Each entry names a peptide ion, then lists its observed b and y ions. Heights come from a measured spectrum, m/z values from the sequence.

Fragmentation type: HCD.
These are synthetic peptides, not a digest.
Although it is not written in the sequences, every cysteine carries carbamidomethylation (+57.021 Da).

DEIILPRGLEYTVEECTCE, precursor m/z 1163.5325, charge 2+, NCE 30
245.077 44 b2
308.091 87 y2
358.161 100 b3
409.139 44 y3
471.245 62 b4
569.169 34 y4
584.329 8 b5
698.212 11 y5
700.875 7 b12²⁺
827.255 13 y6
871.872 21 y14²⁺
1007.588 12 b9
1136.631 31 b10
1299.694 15 b11
1400.742 14 b12
1499.810 18 b13

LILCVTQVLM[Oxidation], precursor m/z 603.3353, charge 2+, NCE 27
166.053 100 y1
227.175 24 b2
279.137 70 y2
340.259 6 b3
378.206 13 y3
500.290 5 b4
506.264 6 y4
599.359 10 b5
607.312 14 y5
700.406 3 b6
828.465 22 b7
866.411 7 y7
927.533 42 b8
979.495 4 y8
1040.617 9 b9

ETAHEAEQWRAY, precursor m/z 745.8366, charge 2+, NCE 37
182.081 9 y1
231.098 4 b2
253.118 3 y2
302.135 3 b3
320.140 12 b6²⁺
409.219 10 y3
439.194 19 b4
568.236 11 b5
595.273 26 y9²⁺
630.791 3 y10²⁺
639.273 5 b6
723.357 32 y5
768.316 3 b7
852.400 29 y6
923.437 95 y7
1052.480 100 y8
1189.538 19 y9
1260.576 9 y10

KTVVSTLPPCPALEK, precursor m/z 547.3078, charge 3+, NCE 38
147.113 44 y1
230.150 7 b2
276.155 14 y2
329.218 11 b3
359.184 4 y6²⁺
389.239 14 y3
407.710 40 y7²⁺
428.287 11 b4
456.236 100 y8²⁺
460.277 8 y4
557.329 100 y5
616.366 39 b6
717.360 26 y6
729.451 38 b7
814.413 90 y7
911.466 66 y8

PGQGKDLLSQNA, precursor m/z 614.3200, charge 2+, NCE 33
155.081 29 b2
204.098 80 y2
283.140 62 b3
332.156 16 y3
340.162 15 b4
348.687 4 b7²⁺
405.229 11 b8²⁺
419.188 17 y4
448.745 16 b9²⁺
468.257 38 b5
512.775 17 b10²⁺
532.273 6 y5
537.283 5 y10²⁺
569.796 25 b11²⁺
583.283 34 b6
645.357 4 y6
696.367 48 b7
809.452 100 b8
888.479 5 y8
896.484 38 b9
945.500 13 y9
1024.542 38 b10
1130.580 12 y11

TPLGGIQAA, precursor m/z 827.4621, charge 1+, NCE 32
199.108 39 b2
289.151 32 y3
312.192 40 b3
369.213 31 b4
426.235 100 b5
539.319 85 b6
667.377 53 b7
726.414 28 y8
738.414 25 b8